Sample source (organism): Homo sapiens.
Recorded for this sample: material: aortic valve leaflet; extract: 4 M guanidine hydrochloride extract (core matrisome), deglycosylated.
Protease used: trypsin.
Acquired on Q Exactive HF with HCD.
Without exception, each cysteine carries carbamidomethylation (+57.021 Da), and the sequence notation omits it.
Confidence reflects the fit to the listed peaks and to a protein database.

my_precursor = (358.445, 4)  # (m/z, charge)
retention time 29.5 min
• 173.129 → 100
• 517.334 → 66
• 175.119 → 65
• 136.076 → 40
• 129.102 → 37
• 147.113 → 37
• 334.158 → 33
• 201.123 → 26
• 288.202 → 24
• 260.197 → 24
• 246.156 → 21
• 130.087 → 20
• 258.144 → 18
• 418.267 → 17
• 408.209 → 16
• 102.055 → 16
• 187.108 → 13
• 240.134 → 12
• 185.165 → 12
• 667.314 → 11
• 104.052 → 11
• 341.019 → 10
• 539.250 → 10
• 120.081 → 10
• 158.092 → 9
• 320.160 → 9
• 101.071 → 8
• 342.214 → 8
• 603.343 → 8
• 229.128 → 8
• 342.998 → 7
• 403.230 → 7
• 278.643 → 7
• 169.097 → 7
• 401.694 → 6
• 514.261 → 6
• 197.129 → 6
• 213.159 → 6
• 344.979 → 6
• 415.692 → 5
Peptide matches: {"RNHMQYEIVIK": "near certain, 99%"}
Modifications: none; Formula: C63H103N19O17S; Calculated mass: 1429.7500 Da; Explained intensity: 35%; Bond coverage: 6 of 10; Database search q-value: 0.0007; Protein match: Inter-alpha-trypsin inhibitor heavy chain H1 (ITIH1, P19827); Protein positions: 170-180; Species: Homo sapiens; Order taken from the database: R1-H3, E7-V9
Marked peaks: y1 147.11 | y2 260.20 | b3 408.21 | b4 539.25 | b5 667.31 | b5^2+ 334.16 | b6^2+ 415.69 | y1-18 129.10 | y1-17 130.09 | Q immonium 101.07 | E immonium 102.06 | M immonium 104.05 | Y immonium 136.08